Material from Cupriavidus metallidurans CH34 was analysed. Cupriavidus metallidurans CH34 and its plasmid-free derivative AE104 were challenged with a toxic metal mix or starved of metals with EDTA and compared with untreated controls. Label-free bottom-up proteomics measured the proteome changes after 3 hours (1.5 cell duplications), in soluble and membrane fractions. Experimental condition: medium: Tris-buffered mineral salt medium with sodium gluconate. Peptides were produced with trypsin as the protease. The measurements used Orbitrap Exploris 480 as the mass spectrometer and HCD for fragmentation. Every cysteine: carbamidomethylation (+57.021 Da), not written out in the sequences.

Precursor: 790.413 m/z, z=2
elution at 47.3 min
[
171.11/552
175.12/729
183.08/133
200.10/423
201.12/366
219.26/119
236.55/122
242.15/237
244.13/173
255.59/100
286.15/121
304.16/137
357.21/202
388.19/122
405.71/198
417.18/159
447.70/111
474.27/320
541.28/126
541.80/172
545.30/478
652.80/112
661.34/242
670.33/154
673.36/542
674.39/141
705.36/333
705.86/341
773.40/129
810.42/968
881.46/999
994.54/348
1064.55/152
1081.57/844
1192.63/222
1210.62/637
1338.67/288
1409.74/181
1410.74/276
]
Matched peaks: y(1) (175.12), y(2) (304.16), y(4) (474.27), y(5) (545.30), y(6) (673.36), y(7) (810.42), y(7) 2+ (405.71), y(8) (881.46), y(9) (994.54), y(10) (1081.57), y(10) 2+ (541.28), y(11) (1210.62), y(12) (1338.67), y(13) 2+ (705.36), b(2) (171.11), b(3) (242.15), y(2)-H2O (286.15), y(10)-NH3 (1064.55), y(12)-NH3 2+ (661.34), AQ internal (200.10), SL internal (201.12), y(13) 2+ 13C (705.86)
Proposed sequence: GIAQESLAHQAGIER (99%)
Mods: none
Molecular formula: C66H110N22O23
Theoretical neutral mass: 1578.8114 Da
Share of listed intensity explained: 78%
Bonds covered: 12 of 14
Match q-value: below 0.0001
Source protein: DNA-binding transcriptional regulator (ydcN, Q1LNB2)
Measured neutral mass: 1578.811 Da